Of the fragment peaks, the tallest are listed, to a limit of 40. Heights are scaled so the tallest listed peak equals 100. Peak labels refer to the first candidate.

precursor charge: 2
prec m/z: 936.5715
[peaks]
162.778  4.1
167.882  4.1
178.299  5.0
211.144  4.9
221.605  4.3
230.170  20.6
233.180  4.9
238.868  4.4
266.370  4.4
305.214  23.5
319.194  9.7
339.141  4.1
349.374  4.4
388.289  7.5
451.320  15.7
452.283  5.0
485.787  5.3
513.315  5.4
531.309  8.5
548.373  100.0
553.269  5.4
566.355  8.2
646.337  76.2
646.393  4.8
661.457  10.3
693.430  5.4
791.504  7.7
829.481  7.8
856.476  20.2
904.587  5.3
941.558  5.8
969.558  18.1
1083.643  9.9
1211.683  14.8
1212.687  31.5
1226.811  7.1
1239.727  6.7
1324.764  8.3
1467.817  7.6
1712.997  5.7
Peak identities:
int PL 211.144
intact tag 305.214
y1 451.320
b2 531.309
y2 548.373
int PLLLE 566.355
b3 646.337
y3 661.457
b5 856.476
a6 941.558
b6 969.558
b8 1211.683
y8 1226.811
b9 1324.764
Potential peptides:
1. (+304.21)-PEDPLLLEIPK(+304.21), probability 99%
Formula: C75[13C]14H148N14[15N]4O24; Theoretical neutral mass: 1871.1265 Da; Error: +1.0 ppm; Share of listed intensity explained: 63%; Organism: Mus musculus; Observed mass: 1871.128 Da

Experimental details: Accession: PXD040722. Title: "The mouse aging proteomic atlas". Species sampled: Mus musculus. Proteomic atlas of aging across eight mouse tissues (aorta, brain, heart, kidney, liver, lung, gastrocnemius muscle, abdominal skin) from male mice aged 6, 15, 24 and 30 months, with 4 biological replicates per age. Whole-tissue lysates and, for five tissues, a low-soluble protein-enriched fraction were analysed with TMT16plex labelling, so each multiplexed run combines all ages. Experimental condition: strain: C57BL/6J; genotype: wild type; mixed in run: ages 6, 15, 24 and 30 months. Peptides were generated by digestion with trypsin. The peptides were measured on Orbitrap Fusion Lumos.